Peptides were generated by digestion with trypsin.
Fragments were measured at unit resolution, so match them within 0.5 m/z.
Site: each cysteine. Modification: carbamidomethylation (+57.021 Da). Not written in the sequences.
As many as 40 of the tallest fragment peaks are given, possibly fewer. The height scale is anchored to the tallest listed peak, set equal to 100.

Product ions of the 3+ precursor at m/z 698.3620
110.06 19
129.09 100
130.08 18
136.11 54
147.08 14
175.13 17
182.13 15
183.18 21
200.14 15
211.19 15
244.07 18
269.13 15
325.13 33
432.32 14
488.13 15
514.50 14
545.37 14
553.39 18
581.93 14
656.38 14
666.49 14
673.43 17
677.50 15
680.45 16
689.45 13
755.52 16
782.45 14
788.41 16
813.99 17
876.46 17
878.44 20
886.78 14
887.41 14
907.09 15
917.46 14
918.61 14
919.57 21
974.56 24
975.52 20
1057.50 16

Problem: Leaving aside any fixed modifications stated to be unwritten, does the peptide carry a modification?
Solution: Yes, this peptide carries oxidation on M9.

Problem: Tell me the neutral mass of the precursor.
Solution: The value is 2092.064 Da, the product of (m/z − 1.00728) and 3.

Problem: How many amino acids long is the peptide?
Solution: 17 residues in total.

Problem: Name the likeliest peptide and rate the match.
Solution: {"KKPLNIDYM(ox)GEDQLREK": "high, 99%"}

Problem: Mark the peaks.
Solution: y1-H2O or b2++ (129.09); immonium Y (136.11); y1 (147.08); b8+++ (325.13); y3 (432.32); y8++ (488.13); y4 (545.37); y5-NH3 (656.38); a6 (666.49); y5 (673.43); b6-NH3 (677.50); y6 (788.41); y13++ (813.99); y7 (917.46); y8 (974.56)

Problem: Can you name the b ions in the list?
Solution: b8.

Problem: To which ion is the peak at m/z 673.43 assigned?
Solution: That's y5 at m/z 673.43, in other words the last 5 residues (QLREK), charge 1+.

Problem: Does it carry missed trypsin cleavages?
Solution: 2 skipped, after K1 and R15.

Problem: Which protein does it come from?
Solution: Troponin T, slow skeletal muscle (Tnnt1, O88346), residues 190 to 206.